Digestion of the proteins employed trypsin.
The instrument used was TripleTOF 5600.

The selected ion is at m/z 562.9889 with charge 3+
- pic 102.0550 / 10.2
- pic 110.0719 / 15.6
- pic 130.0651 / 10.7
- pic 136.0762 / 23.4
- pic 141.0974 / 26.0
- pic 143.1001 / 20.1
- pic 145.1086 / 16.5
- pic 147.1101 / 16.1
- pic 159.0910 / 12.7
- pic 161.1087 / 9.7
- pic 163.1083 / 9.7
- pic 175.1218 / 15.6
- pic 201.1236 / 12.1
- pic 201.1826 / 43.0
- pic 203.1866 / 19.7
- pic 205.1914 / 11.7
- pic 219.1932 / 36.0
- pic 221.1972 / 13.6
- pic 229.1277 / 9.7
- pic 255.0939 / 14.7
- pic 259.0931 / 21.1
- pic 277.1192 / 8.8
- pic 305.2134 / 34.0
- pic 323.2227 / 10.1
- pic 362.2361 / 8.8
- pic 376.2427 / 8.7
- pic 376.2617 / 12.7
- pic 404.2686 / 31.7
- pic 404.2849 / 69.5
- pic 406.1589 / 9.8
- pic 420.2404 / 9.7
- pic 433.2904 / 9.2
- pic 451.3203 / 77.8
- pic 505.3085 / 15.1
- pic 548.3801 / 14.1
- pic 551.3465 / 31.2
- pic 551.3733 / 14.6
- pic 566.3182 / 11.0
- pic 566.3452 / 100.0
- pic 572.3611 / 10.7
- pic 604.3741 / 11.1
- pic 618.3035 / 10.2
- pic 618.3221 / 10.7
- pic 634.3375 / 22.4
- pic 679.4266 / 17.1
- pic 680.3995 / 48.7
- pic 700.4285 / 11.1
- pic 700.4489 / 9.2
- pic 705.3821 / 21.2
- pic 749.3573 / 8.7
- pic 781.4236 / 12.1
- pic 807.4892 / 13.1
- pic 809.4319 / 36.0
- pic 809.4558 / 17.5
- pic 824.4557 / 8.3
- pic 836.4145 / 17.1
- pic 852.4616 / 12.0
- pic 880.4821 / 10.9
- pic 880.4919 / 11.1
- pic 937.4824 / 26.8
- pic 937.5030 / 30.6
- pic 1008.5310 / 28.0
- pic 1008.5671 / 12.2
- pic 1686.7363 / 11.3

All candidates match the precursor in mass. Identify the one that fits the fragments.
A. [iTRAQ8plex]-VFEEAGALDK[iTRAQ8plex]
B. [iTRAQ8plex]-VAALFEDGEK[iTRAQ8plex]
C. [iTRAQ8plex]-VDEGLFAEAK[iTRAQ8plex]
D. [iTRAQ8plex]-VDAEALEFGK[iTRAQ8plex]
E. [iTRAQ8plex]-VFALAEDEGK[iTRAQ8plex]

The answer is A. How many b and y ions does each candidate match? 11 for A, 2 for B, 3 for C, 2 for D and 3 for E.

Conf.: 99%
Labelled peaks:
mz,ion
451.3203,y1
566.3452,y2
679.4266,y3
807.4892,y5
404.2849,b1
551.3465,b2
680.3995,b3
809.4319,b4
880.4821,b5
937.5030,b6
1008.5310,b7
406.1589,int(FEE)
102.0550,imm(E)
305.2134,intact tag